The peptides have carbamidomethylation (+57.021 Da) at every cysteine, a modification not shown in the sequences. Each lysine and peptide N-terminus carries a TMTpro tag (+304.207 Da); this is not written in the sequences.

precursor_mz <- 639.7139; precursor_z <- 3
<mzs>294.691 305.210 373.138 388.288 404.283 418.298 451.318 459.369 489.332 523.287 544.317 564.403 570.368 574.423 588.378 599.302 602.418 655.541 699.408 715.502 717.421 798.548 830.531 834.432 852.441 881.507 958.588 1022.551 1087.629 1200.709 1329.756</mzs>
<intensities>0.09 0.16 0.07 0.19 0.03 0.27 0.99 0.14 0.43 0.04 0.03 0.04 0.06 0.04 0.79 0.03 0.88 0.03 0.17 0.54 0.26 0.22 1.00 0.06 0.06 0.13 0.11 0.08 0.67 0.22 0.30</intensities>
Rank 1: LAILDQELEHK, almost certain, 99%
Molecular formula: C74[13C]14H147N17[15N]4O25
Calculated monoisotopic mass: 1916.1228 Da
Error: -1.5 ppm
Protein match: TP53-binding protein 1 (TP53BP1, Q12888)
Observed mass: 1916.120 Da
Order not shown by the fragments: none
Explained peaks:
y2++	294.69
int(DQE)	373.14
b1	418.30
y1	451.32
b2	489.33
y2-H2O	570.37
a3	574.42
y2	588.38
b3	602.42
y3-H2O	699.41
b4	715.50
y3	717.42
b5	830.53
b6	958.59
b7	1087.63
b8	1200.71
b9	1329.76

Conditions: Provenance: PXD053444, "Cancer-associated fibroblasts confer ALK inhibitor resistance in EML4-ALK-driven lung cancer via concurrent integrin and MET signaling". This sample is of Homo sapiens origin. The sample: run type: fraction series; extract: whole proteome (no phospho-enrichment); tmt channels: vehicle (DMSO) or ALK inhibitor (AL1), monoculture or coculture with fibroblasts, 4 replicates each; fraction: 16. For digestion, trypsin was used. Instrument | Q Exactive.